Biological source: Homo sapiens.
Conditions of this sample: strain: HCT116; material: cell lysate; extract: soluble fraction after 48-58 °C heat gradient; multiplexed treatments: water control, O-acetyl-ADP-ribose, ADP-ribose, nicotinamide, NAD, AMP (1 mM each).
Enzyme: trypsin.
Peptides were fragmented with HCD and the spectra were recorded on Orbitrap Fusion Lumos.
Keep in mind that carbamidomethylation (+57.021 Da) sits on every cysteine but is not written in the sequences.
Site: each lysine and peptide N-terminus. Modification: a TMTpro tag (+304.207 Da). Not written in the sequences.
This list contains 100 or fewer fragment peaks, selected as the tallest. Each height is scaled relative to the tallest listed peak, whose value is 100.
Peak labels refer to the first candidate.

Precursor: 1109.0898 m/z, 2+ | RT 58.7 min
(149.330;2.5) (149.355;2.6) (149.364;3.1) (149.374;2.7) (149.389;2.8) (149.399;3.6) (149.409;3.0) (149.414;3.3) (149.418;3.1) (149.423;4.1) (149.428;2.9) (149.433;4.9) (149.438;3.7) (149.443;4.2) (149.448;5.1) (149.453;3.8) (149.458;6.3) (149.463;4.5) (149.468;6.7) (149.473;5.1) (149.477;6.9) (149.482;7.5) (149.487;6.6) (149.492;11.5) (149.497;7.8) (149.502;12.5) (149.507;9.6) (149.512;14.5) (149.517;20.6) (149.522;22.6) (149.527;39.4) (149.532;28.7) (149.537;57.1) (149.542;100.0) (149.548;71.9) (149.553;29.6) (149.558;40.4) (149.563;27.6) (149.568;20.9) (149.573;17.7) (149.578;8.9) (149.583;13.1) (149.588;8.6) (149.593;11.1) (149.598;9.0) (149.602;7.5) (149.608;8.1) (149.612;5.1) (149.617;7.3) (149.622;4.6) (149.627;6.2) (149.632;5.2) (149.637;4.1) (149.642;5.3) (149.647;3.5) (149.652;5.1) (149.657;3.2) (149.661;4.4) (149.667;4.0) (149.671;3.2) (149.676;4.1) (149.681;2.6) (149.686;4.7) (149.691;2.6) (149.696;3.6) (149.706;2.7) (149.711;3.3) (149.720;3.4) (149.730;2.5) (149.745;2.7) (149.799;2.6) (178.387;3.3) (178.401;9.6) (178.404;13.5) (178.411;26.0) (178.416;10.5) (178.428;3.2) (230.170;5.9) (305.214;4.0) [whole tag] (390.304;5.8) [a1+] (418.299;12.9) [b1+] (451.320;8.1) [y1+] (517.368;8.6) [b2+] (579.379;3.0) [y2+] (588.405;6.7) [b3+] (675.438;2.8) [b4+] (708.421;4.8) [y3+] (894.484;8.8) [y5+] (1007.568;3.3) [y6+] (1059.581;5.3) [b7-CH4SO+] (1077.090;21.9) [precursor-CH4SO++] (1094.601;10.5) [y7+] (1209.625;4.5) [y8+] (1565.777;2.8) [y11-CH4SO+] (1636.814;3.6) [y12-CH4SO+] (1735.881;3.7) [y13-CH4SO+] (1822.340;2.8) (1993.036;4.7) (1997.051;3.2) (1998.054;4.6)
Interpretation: IVASM[Oxidation]WDSLGEEQK - high
Modifications: oxidation on M5
Formula: C85[13C]14H159N19[15N]4O31S
Theoretical neutral mass: 2216.1644 Da
Precursor error: +0.3 ppm
Backbone bonds with an ion: 11 of 13
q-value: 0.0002
Observed mass: 2216.165 Da
Order taken from the database: M5-W6, G10-E11